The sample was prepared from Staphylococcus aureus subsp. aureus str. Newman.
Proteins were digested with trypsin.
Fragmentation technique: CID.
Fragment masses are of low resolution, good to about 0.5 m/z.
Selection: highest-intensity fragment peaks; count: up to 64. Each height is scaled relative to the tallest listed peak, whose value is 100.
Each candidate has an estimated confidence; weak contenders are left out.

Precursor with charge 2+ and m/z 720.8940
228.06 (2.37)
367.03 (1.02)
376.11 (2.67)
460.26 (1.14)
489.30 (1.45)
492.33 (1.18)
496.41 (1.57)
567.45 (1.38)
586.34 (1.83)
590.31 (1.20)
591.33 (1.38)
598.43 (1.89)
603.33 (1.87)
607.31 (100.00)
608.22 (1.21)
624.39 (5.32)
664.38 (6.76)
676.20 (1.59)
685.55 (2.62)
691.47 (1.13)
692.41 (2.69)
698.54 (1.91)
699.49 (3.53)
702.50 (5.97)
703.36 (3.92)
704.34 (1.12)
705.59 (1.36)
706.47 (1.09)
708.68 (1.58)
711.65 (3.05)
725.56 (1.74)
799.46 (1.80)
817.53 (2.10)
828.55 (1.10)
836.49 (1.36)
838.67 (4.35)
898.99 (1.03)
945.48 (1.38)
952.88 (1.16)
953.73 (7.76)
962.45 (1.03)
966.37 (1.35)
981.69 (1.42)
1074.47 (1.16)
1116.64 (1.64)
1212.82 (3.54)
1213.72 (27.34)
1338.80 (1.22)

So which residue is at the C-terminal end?
K (lysine).

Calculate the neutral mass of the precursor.
The neutral mass is 1439.773 Da, from (m/z − 1.00728) × 2.

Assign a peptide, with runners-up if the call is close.
INPYDITGAEVLK[+8.0142]
Reliability: very high

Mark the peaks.
b2 (228.06), y11++ (607.31), y6 (624.39), y12++ (664.38), b6-NH3 (699.49), b7 (817.53), y8 (838.67), y9 (953.73), y11 (1213.72)

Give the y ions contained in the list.
y6, y8, y9, y11 and y12.

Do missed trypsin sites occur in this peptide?
Zero missed sites.

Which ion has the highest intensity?
The peak at m/z 607.31 belongs to y11++, i.e. the last 11 residues (PYDITGAEVLK), charge 2+.

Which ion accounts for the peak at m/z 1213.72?
Assignment for m/z 1213.72: y11, i.e. the last 11 residues (PYDITGAEVLK), charge 1+.